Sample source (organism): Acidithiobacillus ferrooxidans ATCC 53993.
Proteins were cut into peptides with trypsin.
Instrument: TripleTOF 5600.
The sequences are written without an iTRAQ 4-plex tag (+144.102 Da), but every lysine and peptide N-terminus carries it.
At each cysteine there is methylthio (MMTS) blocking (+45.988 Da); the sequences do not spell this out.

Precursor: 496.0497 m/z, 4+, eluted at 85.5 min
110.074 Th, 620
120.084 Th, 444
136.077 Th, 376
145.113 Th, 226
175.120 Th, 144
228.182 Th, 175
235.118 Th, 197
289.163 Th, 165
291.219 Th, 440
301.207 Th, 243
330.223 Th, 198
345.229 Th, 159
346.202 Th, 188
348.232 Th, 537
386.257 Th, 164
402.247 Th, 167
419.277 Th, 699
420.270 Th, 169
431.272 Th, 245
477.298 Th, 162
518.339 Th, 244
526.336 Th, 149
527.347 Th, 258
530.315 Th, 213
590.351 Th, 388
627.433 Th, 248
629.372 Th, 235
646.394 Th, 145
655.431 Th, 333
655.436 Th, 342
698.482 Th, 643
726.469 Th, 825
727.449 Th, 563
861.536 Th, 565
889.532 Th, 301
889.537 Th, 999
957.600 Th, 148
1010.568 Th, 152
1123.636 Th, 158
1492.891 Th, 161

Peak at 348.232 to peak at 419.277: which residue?
Peak-to-peak difference 71.045; matches alanine (A), residue mass 71.037.

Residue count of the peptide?
Length: 15 residues.

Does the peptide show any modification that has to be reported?
Negative.

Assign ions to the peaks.
291.219 = y1 +K; 348.232 = y2 +G; 419.277 = y3 +A; 518.339 = y4 +V; 646.394 = y5 +Q; 301.207 = b1 +R; 655.436 = b4 +LIQ; 726.469 = b5 +A; 889.537 = b6 +Y; 1123.636 = b8 +PH; 330.223 = y2-H2O; 402.247 = y3-NH3; 629.372 = y5-NH3; 861.536 = a6; 235.118 = int(PH); 110.074 = immonium H; 136.077 = immonium Y

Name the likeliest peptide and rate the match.
RLIQAYPHVLQVAGK - secure, 99%

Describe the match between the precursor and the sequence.
Computed m/z 496.0542, giving -9.0 ppm error.

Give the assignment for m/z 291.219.
The signal at m/z 291.219 corresponds to y1, namely the last residue (K), charge 1+.

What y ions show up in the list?
y1, y2, y3, y4 and y5.

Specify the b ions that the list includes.
b1, b4, b5, b6 and b8.